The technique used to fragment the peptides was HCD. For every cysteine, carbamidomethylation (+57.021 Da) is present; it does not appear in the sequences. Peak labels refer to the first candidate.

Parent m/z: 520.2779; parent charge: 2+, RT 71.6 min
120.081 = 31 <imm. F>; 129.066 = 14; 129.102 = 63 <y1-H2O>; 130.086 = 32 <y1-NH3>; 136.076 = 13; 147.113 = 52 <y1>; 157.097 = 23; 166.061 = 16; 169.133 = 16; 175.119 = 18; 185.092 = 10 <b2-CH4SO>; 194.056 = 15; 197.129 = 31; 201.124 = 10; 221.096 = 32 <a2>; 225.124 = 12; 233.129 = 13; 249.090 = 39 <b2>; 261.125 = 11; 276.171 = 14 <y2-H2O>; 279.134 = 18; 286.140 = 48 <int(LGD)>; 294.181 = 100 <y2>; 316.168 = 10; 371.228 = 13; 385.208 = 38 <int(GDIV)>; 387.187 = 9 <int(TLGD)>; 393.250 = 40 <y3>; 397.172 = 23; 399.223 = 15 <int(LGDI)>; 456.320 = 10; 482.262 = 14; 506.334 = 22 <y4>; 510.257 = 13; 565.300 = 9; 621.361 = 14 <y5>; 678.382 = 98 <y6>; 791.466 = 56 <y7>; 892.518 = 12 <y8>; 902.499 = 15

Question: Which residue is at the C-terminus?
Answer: Lysine [K].

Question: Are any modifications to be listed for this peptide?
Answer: Yes, this peptide has oxidation on M1.

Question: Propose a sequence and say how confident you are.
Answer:
- M(ox)TLGDIVFK - 0.99

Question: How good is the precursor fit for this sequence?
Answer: The calculated m/z comes out at 520.2783, for an error of -0.7 ppm.

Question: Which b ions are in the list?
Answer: b2.

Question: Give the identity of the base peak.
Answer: The peak at m/z 294.181 is the ion y2, which here means the last 2 residues (FK), charge 1+.

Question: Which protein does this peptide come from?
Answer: Fatty acid-binding protein, liver (FABP1, P07148), residues 113 to 121.